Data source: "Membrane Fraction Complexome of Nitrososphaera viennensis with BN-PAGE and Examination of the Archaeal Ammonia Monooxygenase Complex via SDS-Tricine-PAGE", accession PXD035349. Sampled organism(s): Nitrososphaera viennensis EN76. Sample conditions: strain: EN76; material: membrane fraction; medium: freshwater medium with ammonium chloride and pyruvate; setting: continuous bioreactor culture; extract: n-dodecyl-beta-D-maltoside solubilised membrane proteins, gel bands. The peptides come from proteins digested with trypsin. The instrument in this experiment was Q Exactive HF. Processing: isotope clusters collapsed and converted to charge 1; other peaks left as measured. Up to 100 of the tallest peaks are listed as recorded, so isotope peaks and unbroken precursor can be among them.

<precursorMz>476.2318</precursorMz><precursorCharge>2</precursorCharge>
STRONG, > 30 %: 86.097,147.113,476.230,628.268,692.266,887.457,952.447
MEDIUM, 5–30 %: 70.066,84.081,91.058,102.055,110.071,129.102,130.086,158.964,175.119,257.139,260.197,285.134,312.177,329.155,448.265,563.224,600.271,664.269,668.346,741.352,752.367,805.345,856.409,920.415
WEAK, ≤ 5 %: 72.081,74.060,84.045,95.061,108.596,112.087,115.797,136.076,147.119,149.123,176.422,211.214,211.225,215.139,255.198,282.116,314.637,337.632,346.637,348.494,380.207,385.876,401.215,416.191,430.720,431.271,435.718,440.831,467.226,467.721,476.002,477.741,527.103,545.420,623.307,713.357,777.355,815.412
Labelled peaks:
ion	m/z
y1 +K	147.113
y2 +I	260.197
y5 +SM(+15.99)E	623.307
b3 +RGD	329.155
b4 +S	416.191
b5 +M(+15.99)	563.224
b5^2	282.116
b6 +E	692.266
b6^2	346.637
b7 +I	805.345
y1-H2O	129.102
y1-NH3	130.086
b6-CH4SO	628.268
b6-H2O^2	337.632
b7-CH4SO	741.352
a6	664.269
a7	777.355
prec-H2O^2	467.226
prec-NH3^2	467.721
prec^2	476.230
imm E-H2O	84.045
imm K-NH3	84.081
imm L/I	86.097
imm E	102.055
imm R-NH3	112.087
Peptide call: RGDSM(+15.99)EIK (firm)
Modifications: oxidation on M5
Theoretical neutral mass: 950.4491 Da
Precursor error: -0.1 ppm
Backbone bonds with an ion: 5 of 7
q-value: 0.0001
Measured neutral mass: 950.449 Da